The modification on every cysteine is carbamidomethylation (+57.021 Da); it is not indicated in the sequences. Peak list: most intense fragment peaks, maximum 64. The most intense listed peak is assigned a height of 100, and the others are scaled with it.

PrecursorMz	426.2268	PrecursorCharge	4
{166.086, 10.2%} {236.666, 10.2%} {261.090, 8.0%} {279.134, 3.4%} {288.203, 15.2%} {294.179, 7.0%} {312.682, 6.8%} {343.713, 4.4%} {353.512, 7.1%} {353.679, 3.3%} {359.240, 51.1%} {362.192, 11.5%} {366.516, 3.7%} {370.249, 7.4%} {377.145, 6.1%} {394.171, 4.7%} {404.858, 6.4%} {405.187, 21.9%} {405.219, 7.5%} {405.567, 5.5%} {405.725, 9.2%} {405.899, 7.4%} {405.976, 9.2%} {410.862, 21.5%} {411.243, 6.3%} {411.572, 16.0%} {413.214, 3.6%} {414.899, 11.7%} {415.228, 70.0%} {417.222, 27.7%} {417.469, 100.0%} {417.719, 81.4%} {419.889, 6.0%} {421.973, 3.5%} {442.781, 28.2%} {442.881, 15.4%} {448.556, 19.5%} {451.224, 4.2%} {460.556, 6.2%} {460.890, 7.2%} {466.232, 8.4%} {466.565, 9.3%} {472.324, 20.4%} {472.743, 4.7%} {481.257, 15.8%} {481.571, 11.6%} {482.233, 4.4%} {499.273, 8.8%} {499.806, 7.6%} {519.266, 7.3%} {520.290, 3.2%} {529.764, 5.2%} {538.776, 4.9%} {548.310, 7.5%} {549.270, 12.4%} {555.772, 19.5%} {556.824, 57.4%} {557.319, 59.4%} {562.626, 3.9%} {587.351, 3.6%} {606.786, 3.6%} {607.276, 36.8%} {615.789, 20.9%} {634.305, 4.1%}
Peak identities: 288.203 [y2 +RL], 359.240 [y3 +A], 472.324 [y4 +L], 236.666 [y4^2], 587.351 [y5 +D], 294.179 [y5^2], 415.228 [y8^2 +ANG], 472.743 [b8^2], 529.764 [b9^2 +N], 353.512 [b9^3], 615.789 [b11^2 +GD], 410.862 [b11^3], 448.556 [b12^3 +L], 549.270 [b10-H2O^2], 606.786 [b11-H2O^2], 607.276 [b11-NH3^2], 421.973 [precursor-NH3^4]
Proposed peptide: KLPRACM[+15.9949]ANGDLARL
Certainty: 0.99
Modifications: oxidation on M7; Elemental formula: C70H124N24O21S2; Calculated monoisotopic mass: 1700.8814 Da; Intensity explained: 31%; Bonds covered: 7 of 14; Species: Chlamydomonas reinhardtii

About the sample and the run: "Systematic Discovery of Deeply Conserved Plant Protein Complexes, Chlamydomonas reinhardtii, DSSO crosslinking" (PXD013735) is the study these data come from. The sample analysed here came from Chlamydomonas reinhardtii. Co-fractionation and crosslinking mass spectrometry to discover conserved protein complexes in Chlamydomonas reinhardtii. A native cell extract was separated by size exclusion chromatography. Each fraction was crosslinked with DSSO and digested with trypsin or chymotrypsin, and each digest was run twice. Experimental condition: run type: fraction series; strain: UTEX 90; material: whole-cell native extract; treatment: DSSO crosslinking (0.5 mM, 1 hour); extract: size exclusion chromatography fraction of native extract; fraction: SEC fraction 6. Proteins were digested with chymotrypsin. How were the spectra acquired? On Orbitrap Fusion Lumos, using CID.